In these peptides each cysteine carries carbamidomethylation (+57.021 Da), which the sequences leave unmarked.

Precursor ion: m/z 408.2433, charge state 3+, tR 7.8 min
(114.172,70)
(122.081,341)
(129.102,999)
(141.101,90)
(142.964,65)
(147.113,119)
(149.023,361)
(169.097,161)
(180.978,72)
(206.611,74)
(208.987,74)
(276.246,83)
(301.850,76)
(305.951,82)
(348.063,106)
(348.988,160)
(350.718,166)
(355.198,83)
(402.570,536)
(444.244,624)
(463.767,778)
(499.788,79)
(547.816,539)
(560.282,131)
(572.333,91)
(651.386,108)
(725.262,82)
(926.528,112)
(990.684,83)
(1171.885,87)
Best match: KPAPEKKPAEK
Match probability: 99%
Formula: C55H95N15O16 | Monoisotopic mass: 1221.7081 Da | Share of listed intensity explained: 68% | Bond coverage: 6 of 10 | Species: Homo sapiens
Identified fragments: y1-H2O (129.102); PA-CO internal (141.101); y1 (147.113); PA internal (169.097); y6 2+ (350.718); PEK internal (355.198); precursor-NH3 3+ (402.570); y4 (444.244); y8 2+ (463.767); y10 2+ (547.816); y5 (572.333); b6 (651.386); y8 (926.528)

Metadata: Taxon: Homo sapiens. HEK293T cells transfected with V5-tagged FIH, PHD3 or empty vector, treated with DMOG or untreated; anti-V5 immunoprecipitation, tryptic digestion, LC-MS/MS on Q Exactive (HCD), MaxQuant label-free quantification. Proteolysis: trypsin. The method of fragmentation was HCD.